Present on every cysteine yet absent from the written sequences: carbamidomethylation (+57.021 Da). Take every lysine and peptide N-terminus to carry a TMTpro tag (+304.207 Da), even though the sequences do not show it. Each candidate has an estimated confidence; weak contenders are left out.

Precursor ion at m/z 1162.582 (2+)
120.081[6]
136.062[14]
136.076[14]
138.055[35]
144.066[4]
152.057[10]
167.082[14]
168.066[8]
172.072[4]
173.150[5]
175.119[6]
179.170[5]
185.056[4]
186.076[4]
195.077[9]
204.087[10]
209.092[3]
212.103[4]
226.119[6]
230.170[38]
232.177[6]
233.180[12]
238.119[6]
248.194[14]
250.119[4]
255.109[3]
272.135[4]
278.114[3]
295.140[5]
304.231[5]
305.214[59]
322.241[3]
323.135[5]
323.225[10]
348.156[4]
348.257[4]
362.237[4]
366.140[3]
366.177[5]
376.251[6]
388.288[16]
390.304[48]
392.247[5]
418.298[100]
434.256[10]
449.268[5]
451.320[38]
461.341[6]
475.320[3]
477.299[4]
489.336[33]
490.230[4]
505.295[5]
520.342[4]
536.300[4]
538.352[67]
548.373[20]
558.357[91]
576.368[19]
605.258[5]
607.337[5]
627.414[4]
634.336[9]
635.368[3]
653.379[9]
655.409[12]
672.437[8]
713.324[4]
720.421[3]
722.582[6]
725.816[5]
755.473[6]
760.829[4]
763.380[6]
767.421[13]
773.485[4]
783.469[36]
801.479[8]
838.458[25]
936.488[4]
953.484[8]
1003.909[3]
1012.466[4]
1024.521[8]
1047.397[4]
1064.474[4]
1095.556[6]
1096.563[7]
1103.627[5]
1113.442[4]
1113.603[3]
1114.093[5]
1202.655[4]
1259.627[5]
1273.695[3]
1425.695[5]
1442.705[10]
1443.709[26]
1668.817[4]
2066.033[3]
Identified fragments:
ion	m/z
Imm-Y	136.08
PQ internal	226.12
cleaved tag	305.21
PSY internal	348.16
a1	390.30
b1	418.30
y1	451.32
a2	461.34
b2	489.34
PSYAA internal	490.23
y2-H2O	520.34
y2	538.35
b3-H3PO4	558.36
PSYAAD internal	605.26
y3-H2O	635.37
y3	653.38
b4-H3PO4	655.41
y4	767.42
b5-H3PO4	783.47
y5	838.46
y6	953.48
y7	1024.52
y8	1095.56
y8 13C	1096.56
y11	1442.71
y11 13C	1443.71
Sequences that fit: {"LAS[Phospho]PQPSYAADANDSK selected as M+1": "very likely", "LASPQPS[Phospho]YAADANDSK selected as M+1": "long shot"}
Mods: phosphorylation on S3
Molecular formula: C85[13C]14H158N21[15N]4O36P
Cleavages seen: 11 of 15
Taxon: Mus musculus
Observed mass: 2323.149 Da (M+1 peak)
Residues whose order the peaks leave open: S3-Q5, P6-Y8

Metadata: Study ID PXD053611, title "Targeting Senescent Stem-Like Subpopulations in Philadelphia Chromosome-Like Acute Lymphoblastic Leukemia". Sample species: Mus musculus. Recorded for this sample: run type: fraction series; material: leukemia cells from xenograft; health: CRLF2-rearranged Ph-like B-cell acute lymphoblastic leukemia; treatment: ruxolitinib in vivo; extract: TiO2 phosphopeptide enrichment; mixed channels: ruxolitinib 0, 3, 7, 28, 56 days in two xenograft models; fraction: 14. Protease for the digest: trypsin. Which instrument and fragmentation? Q Exactive HF and HCD.